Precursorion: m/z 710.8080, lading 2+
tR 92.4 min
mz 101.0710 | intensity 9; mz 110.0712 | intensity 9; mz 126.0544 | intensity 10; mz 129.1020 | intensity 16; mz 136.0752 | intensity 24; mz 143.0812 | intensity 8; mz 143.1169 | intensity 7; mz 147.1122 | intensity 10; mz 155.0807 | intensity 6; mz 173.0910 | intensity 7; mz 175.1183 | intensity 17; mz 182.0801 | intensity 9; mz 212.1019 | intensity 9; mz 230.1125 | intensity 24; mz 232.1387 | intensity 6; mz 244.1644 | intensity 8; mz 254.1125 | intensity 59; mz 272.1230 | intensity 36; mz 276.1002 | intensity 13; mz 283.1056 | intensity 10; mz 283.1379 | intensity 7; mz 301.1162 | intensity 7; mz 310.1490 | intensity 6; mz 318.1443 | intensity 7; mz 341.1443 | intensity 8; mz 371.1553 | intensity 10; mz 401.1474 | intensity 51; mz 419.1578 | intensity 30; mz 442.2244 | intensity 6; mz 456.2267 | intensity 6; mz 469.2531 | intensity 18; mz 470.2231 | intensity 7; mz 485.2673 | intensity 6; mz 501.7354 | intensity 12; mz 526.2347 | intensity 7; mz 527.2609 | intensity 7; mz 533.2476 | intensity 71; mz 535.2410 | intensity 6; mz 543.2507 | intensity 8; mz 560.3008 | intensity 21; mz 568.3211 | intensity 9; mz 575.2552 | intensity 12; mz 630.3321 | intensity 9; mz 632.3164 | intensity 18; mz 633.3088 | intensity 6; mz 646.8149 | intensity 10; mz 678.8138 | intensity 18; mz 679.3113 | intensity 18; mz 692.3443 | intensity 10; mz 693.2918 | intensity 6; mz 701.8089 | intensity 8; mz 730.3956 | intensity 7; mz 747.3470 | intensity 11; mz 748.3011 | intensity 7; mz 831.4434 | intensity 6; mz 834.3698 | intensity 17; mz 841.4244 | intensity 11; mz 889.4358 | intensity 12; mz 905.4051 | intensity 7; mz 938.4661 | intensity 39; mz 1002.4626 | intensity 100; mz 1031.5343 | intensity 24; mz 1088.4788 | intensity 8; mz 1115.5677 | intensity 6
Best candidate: [Acetyl]-TQM[Oxidation]PASDVPGM[Oxidation]GR
Estimated probability: 90%
Close rivals: -
Mods: acetylation on the N-terminus, oxidation on M3 and oxidation on M11; Molecular formula: C56H93N17O22S2; Monoisotopic mass: 1419.6123 Da; Bond coverage: 9 of 12; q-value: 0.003; Precursor neutral mass: 1419.601 Da; Residues whose order the peaks leave open: T1-Q2, P9-M11
What each peak is: 101.0710: Q immonium, 155.0807: PG internal, 175.1183: y(1), 232.1387: y(2), 254.1125: b(2)-H2O, 272.1230: b(2), 276.1002: QM[Oxidation] internal, 371.1553: PASD internal, 401.1474: b(3)-H2O, 419.1578: b(3), 469.2531: y(5)-CH4SO, 470.2231: PASDV internal, 501.7354: y(10)²⁺, 533.2476: y(5), 543.2507: y(11)-CH4SO²⁺, 568.3211: y(6)-CH4SO, 575.2552: y(11)²⁺, 632.3164: y(6), 678.8138: precursor-CH4SO²⁺, 679.3113: precursor-CH4SO²⁺ M+1, 701.8089: precursor-H2O²⁺, 747.3470: y(7), 834.3698: y(8), 905.4051: y(9), 938.4661: y(10)-CH4SO, 1002.4626: y(10)

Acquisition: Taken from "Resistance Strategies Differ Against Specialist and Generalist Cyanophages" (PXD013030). Conditions of this sample: organism: Synechococcus; treatment: cyanophage infection. Protein digestion was performed with trypsin. MS instrument: Q Exactive | fragmentation: HCD.